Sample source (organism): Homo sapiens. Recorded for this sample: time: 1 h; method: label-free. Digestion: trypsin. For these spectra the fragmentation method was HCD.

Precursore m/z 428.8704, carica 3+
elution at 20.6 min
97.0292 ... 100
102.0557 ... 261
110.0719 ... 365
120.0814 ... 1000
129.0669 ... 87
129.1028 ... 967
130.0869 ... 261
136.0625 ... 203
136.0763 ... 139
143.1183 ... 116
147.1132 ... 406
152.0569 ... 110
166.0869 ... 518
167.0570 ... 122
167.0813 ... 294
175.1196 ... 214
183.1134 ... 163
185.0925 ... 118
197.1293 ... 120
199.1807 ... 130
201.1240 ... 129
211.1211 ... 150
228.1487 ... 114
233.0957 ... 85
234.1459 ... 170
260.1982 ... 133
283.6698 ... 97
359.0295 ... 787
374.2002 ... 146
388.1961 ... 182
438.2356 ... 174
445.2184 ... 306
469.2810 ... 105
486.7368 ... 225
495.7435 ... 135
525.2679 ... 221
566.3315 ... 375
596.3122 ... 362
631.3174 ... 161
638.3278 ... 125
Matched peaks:
mz,ion
166.09,y1 +F
228.15,b2 +AR
638.33,b6
388.20,b7++ +H
445.22,b8++ +N
495.74,b9++ +T
211.12,b2-NH3
486.74,b9-H2O++
102.06,E immonium
110.07,H immonium
120.08,F immonium
Matches: {"ARPPSEHNTEF": 0.99}
Formula: C55H81N17O19
Calculated mass: 1283.5895 Da
Error: -0.1 ppm
Share of listed intensity explained: 34%
Backbone bonds with an ion: 6 of 10
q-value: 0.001
Taxon: Homo sapiens
Precursor neutral mass: 1283.589 Da
Termini: one end was not made by the enzyme
Stretches of unproven order: A1-R2, P3-E6